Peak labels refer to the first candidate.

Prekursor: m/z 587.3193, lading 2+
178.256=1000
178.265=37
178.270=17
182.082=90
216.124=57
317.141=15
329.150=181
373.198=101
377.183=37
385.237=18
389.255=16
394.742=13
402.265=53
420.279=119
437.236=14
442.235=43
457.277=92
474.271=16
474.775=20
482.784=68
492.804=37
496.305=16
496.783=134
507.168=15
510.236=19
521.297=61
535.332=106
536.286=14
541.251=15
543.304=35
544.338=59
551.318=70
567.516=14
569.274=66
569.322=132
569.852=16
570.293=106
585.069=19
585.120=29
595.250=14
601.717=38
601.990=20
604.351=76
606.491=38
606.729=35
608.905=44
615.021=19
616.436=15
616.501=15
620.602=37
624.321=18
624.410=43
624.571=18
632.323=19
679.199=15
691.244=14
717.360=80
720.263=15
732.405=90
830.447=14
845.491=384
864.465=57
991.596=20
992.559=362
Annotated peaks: y1 = 182.082 | y2 = 329.150 | y3 = 442.235 | y4 = 570.293 | y5 = 717.360 | y6 = 830.447 | b4 = 457.277 | b5 = 604.351 | b6 = 732.405 | b7 = 845.491 | b8 = 992.559 | b8²⁺ = 496.783 | internal-FQIF = 536.286
Leading candidate: KSQIFQIFY
Estimated confidence: 99%
Other possibilities: none in contention
Formula: C58H84N12O14 | Calculated mass: 1172.6230 Da | Matched intensity: 37% | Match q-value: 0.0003 | Measured neutral mass: 1172.624 Da

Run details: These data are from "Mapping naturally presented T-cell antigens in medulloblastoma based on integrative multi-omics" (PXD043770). The sample is from Homo sapiens. Immunopeptidomics atlas of medulloblastoma: HLA class I and class II peptides were immunoprecipitated from tumors of patients and sequenced by LC-MS/MS to find tumor-associated antigens, compared against a benign immunopeptidome database and integrated with transcriptomic and epigenetic data. Each tumor gives HLA class I and, for some, class II eluates, often with repeated injections. Experimental condition: material: brain tumor tissue; clinical group: medulloblastoma; extract: HLA class I immunoprecipitation (W6/32). No protease digestion was performed before the peptides were measured. The fragmentation method was CID, and the measurements were made on Orbitrap Fusion Lumos.